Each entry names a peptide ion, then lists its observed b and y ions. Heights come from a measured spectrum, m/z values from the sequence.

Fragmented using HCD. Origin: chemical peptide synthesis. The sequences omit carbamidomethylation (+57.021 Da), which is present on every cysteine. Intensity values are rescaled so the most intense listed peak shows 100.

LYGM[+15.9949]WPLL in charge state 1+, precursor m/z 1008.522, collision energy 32
```text
245.1860 | 11.0 [y2]
277.1547 | 7.0 [b2]
334.1761 | 77.0 [b3]
342.2387 | 100.0 [y3]
481.2115 | 87.0 [b4]
528.3181 | 65.0 [y4]
667.2908 | 31.0 [b5]
764.3436 | 9.0 [b6]
877.4277 | 7.0 [b7]
```

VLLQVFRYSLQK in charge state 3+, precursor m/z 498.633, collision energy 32
```text
147.1128 | 16.0 [y1]
213.1598 | 26.0 [b2]
275.1714 | 6.0 [y2]
388.2554 | 2.0 [y3]
454.3024 | 1.0 [b4]
471.2638 | 4.0 [y7++]
475.2875 | 2.0 [y4]
520.7980 | 13.0 [y8++]
584.8273 | 32.0 [y9++]
638.3508 | 2.0 [y5]
641.3693 | 100.0 [y10++]
697.9114 | 40.0 [y11++]
794.4519 | 3.0 [y6]
941.5203 | 13.0 [y7]
1040.5887 | 21.0 [y8]
1168.6473 | 7.0 [y9]
```

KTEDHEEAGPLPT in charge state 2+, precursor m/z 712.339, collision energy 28
```text
217.1183 | 100.0 [y2]
330.2024 | 1.0 [y3]
427.2551 | 1.0 [y4]
484.2766 | 2.0 [y5]
499.2147 | 6.0 [b9++]
547.7411 | 20.0 [b10++]
604.2831 | 21.0 [b11++]
611.2784 | 2.0 [b5]
740.3210 | 2.0 [b6]
869.3635 | 3.0 [b7]
940.4007 | 6.0 [b8]
997.4221 | 9.0 [b9]
1094.4749 | 2.0 [b10]
1207.5590 | 38.0 [b11]
```

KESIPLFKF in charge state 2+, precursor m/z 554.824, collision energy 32
```text
166.0863 | 22.5 [y1]
258.1448 | 17.5 [b2]
278.1605 | 5.0 [b5++]
294.1812 | 72.5 [y2]
345.1768 | 5.0 [b3]
441.2496 | 27.5 [y3]
458.2609 | 30.0 [b4]
554.3337 | 7.5 [y4]
555.3137 | 55.0 [b5]
651.3865 | 100.0 [y5]
668.3978 | 37.5 [b6]
764.4705 | 5.0 [y6]
815.4662 | 62.5 [b7]
851.5026 | 25.0 [y7]
943.5612 | 7.5 [b8]
980.5452 | 27.5 [y8]
```

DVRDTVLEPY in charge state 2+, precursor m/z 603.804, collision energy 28
```text
182.0812 | 9.0 [y1]
279.1339 | 93.0 [y2]
408.1765 | 1.0 [y3]
686.3468 | 8.0 [b6]
799.4308 | 17.0 [b7]
928.4734 | 100.0 [b8]
```

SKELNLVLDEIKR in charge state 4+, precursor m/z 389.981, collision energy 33
```text
175.1190 | 37.0 [y1]
208.6526 | 3.0 [y3++]
216.1343 | 15.0 [b2]
273.1739 | 5.0 [y4++]
303.2139 | 17.0 [y2]
330.6874 | 30.0 [y5++]
345.1768 | 14.0 [b3]
387.2294 | 67.0 [y6++]
416.2980 | 23.0 [y3]
436.7636 | 15.0 [y7++]
458.2609 | 9.0 [b4]
545.3406 | 46.0 [y4]
572.3038 | 10.0 [b5]
660.3675 | 100.0 [y5]
685.3879 | 5.0 [b6]
773.4516 | 38.0 [y6]
872.5200 | 4.0 [y7]
```

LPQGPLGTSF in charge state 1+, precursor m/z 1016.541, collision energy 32
```text
211.1441 | 24.0 [b2]
253.1183 | 11.0 [y2]
339.2027 | 11.0 [b3]
396.2242 | 39.0 [b4]
411.1874 | 12.0 [y4]
493.2769 | 37.0 [b5]
524.2715 | 5.0 [y5]
606.3610 | 38.0 [b6]
621.3243 | 83.0 [y6]
663.3824 | 24.0 [b7]
678.3457 | 100.0 [y7]
764.4301 | 20.0 [b8]
806.4043 | 17.0 [y8]
851.4622 | 9.0 [b9]
903.4570 | 92.0 [y9]
```

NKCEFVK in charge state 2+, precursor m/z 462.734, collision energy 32
```text
147.1128 | 81.0 [y1]
243.1452 | 14.0 [b2]
246.1812 | 18.0 [y2]
393.2496 | 21.0 [y3]
403.1758 | 7.0 [b3]
405.7126 | 34.0 [y6++]
522.2922 | 20.0 [y4]
532.2184 | 13.0 [b4]
679.2868 | 15.0 [b5]
682.3229 | 100.0 [y5]
778.3552 | 7.0 [b6]
810.4178 | 18.0 [y6]
```

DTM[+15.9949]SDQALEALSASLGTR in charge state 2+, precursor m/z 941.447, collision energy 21
```text
175.1190 | 7.0 [y1]
276.1666 | 7.0 [y2]
333.1881 | 35.0 [y3]
364.1173 | 8.0 [b3]
446.2722 | 19.0 [y4]
451.1493 | 5.0 [b4]
533.3042 | 39.0 [y5]
566.1763 | 14.0 [b5]
604.3413 | 35.0 [y6]
691.3734 | 100.0 [y7]
694.2349 | 14.0 [b6]
765.2720 | 36.0 [b7]
804.4574 | 36.0 [y8]
833.4092 | 14.0 [y16++]
875.4945 | 72.0 [y9]
878.3560 | 39.0 [b8]
1004.5371 | 78.0 [y10]
1007.3986 | 27.0 [b9]
1078.4358 | 39.0 [b10]
1117.6212 | 65.0 [y11]
1188.6583 | 39.0 [y12]
1191.5198 | 40.0 [b11]
1278.5519 | 17.0 [b12]
1316.7168 | 20.0 [y13]
1349.5890 | 8.0 [b13]
1431.7438 | 12.0 [y14]
1436.6210 | 6.0 [b14]
1518.7759 | 17.0 [y15]
```

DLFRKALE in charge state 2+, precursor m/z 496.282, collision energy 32
```text
148.0604 | 60.0 [y1]
229.1183 | 30.9 [b2]
261.1445 | 43.6 [y2]
366.2136 | 43.6 [b6++]
376.1867 | 1.8 [b3]
382.2267 | 29.1 [y6++]
422.7556 | 40.0 [b7++]
438.7687 | 61.8 [y7++]
460.2766 | 9.1 [y4]
532.2878 | 14.6 [b4]
616.3777 | 92.7 [y5]
660.3828 | 52.7 [b5]
731.4199 | 80.0 [b6]
763.4461 | 100.0 [y6]
844.5040 | 25.5 [b7]
```

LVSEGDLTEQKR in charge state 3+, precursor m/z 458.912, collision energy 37
```text
175.1190 | 52.0 [y1]
213.1598 | 17.0 [b2]
303.2139 | 18.0 [y2]
331.1850 | 8.0 [y5++]
387.7271 | 17.0 [y6++]
431.2725 | 28.0 [y3]
445.2405 | 6.0 [y7++]
473.7513 | 19.0 [y8++]
538.2725 | 4.0 [y9++]
560.3151 | 47.0 [y4]
581.7886 | 10.0 [y10++]
661.3628 | 100.0 [y5]
774.4468 | 65.0 [y6]
889.4738 | 22.0 [y7]
946.4952 | 100.0 [y8]
1075.5378 | 10.0 [y9]
1162.5698 | 6.0 [y10]
```

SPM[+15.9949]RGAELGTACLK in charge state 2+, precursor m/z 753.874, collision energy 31
```text
147.1128 | 98.0 [y1]
260.1969 | 97.0 [y2]
420.2275 | 100.0 [y3]
429.7105 | 10.0 [b8++]
488.2286 | 13.0 [b4]
491.2646 | 36.0 [y4]
508.7451 | 23.0 [b10++]
544.2637 | 27.0 [b11++]
588.3137 | 12.0 [y11++]
592.3123 | 25.0 [y5]
616.2872 | 12.0 [b6]
624.2790 | 22.0 [b12++]
649.3338 | 39.0 [y6]
680.8210 | 13.0 [b13++]
710.3578 | 9.0 [y13++]
762.4178 | 42.0 [y7]
858.4138 | 31.0 [b8]
891.4604 | 9.0 [y8]
915.4353 | 23.0 [b9]
1016.4830 | 17.0 [b10]
1019.5190 | 27.0 [y10]
1087.5200 | 56.0 [b11]
1247.5507 | 38.0 [b12]
1360.6348 | 23.0 [b13]
```

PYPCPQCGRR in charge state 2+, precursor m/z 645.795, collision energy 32
```text
175.1190 | 22.0 [y1]
261.1234 | 14.0 [b2]
387.1954 | 9.0 [y6++]
467.2107 | 3.0 [y7++]
515.7371 | 100.0 [y8++]
597.2687 | 23.0 [y9++]
773.3835 | 8.0 [y6]
933.4142 | 3.0 [y7]
1030.4669 | 14.0 [y8]
1116.4713 | 5.0 [b9]
```

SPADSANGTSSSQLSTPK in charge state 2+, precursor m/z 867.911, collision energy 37
```text
147.1128 | 17.0 [y1]
185.0921 | 72.0 [b2]
244.1656 | 100.0 [y2]
256.1292 | 43.0 [b3]
345.2133 | 23.0 [y3]
371.1561 | 55.0 [b4]
432.2453 | 20.0 [y4]
458.1881 | 15.0 [b5]
529.2253 | 8.0 [b6]
545.3293 | 20.0 [y5]
673.3879 | 6.0 [y6]
760.4199 | 13.0 [y7]
801.3373 | 6.0 [b9]
847.4520 | 16.0 [y8]
934.4840 | 24.0 [y9]
1035.5317 | 9.0 [y10]
1092.5531 | 28.0 [y11]
1206.5961 | 19.0 [y12]
1277.6332 | 16.0 [y13]
1364.6652 | 10.0 [y14]
1479.6921 | 7.0 [y15]
1550.7292 | 5.0 [y16]
```